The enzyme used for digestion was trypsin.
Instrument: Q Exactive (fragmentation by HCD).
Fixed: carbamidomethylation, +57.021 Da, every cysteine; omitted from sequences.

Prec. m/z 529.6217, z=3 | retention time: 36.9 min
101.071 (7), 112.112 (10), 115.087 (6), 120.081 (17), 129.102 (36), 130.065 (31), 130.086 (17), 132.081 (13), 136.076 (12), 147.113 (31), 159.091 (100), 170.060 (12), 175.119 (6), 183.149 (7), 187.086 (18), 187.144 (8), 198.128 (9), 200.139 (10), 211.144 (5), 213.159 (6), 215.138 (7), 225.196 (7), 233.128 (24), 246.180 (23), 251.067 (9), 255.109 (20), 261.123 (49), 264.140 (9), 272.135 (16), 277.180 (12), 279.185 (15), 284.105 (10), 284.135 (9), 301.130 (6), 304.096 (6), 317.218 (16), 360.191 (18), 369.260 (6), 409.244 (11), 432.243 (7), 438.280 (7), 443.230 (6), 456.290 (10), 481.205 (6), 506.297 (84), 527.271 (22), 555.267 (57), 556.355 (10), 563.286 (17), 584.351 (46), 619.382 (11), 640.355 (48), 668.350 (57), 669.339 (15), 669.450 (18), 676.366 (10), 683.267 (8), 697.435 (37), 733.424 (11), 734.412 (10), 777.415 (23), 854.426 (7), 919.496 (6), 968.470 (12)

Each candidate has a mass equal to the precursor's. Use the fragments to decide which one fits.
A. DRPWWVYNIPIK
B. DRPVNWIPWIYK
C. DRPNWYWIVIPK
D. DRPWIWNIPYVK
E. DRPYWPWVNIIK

Candidate D: DRPWIWNIPYVK.

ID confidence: 99%
Fragment matches: 129.102 [y1-H2O], 130.086 [y1-NH3], 136.076 [Imm-Y], 147.113 [y1], 159.091 [Imm-W], 183.149 [IP-CO internal], 211.144 [IP internal], 233.128 [PY-CO internal], 246.180 [y2], 255.109 [b2-NH3], 261.123 [PY internal], 272.135 [b2], 301.130 [WN internal], 360.191 [PYV internal], 409.244 [y3], 506.297 [y4], 527.271 [a4], 555.267 [b4], 619.382 [y5], 640.355 [a5], 668.350 [b5], 733.424 [y6], 854.426 [b6], 919.496 [y7], 968.470 [b7]